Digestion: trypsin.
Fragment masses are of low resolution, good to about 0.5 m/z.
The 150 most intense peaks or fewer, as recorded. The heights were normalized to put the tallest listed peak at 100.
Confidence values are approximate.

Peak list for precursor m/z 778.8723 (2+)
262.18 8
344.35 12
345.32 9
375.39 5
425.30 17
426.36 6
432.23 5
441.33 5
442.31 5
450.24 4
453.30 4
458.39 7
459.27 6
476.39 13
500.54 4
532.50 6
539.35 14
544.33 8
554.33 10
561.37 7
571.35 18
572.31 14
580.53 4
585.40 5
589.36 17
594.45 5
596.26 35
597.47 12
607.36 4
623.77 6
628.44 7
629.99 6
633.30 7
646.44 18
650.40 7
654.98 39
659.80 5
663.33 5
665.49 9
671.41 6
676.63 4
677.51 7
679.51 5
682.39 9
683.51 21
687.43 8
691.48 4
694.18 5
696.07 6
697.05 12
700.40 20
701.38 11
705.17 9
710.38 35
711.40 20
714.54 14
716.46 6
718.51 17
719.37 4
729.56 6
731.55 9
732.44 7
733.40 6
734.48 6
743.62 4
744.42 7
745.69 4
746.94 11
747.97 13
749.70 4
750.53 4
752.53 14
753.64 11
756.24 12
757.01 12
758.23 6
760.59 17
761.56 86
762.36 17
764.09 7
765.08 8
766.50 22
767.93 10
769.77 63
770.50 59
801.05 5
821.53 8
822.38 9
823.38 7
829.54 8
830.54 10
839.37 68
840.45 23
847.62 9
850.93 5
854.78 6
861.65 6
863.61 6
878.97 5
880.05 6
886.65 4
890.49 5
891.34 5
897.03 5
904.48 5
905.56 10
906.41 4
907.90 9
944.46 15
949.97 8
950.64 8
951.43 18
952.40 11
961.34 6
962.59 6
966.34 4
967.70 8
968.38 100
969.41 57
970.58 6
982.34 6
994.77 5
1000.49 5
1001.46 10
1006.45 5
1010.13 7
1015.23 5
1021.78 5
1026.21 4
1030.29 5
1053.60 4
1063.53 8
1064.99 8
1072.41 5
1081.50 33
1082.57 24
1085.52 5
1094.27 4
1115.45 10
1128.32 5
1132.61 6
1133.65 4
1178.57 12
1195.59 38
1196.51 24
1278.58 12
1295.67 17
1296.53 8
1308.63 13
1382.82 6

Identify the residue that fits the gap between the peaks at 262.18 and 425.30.
gap=163.12; residue=tyrosine (Y); residue mass=163.06

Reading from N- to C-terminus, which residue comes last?
It is arginine (R).

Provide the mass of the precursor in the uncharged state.
1555.730 Da, from (m/z − 1.00728) × 2.

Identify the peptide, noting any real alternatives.
FTINLEENGNYSR
Match confidence: near certain, 99%

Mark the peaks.
mz,ion
262.18,y2+
425.30,y3+
426.36,y3+ isotope
476.39,b4+
539.35,y4+
561.37,a5+
571.35,b5-H2O+
589.36,b5+
596.26,y5+
654.98,y11++
700.40,b6-H2O+
710.38,y6+
711.40,y6+ isotope
718.51,b6+
719.37,b6+ isotope
769.77,p-H2O++
822.38,y7-NH3+
839.37,y7+
840.45,y7+ isotope
944.46,b8-NH3+
951.43,y8-NH3+
952.40,y8-NH3+ isotope
968.38,y8+
969.41,y8+ isotope
1000.49,b9-H2O+
1001.46,b9-NH3+
1063.53,y9-H2O+
1081.50,y9+
1082.57,y9+ isotope
1115.45,b10-NH3+
1132.61,b10+
1133.65,b10+ isotope
1178.57,y10-NH3+
1195.59,y10+
1196.51,y10+ isotope
1278.58,b11-NH3+
1295.67,b11+
1296.53,b11+ isotope
1308.63,y11+

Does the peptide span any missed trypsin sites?
No site was missed.

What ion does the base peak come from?
The ion y8+ gives the peak at m/z 968.38; it corresponds to the last 8 residues (EENGNYSR), charge 1+.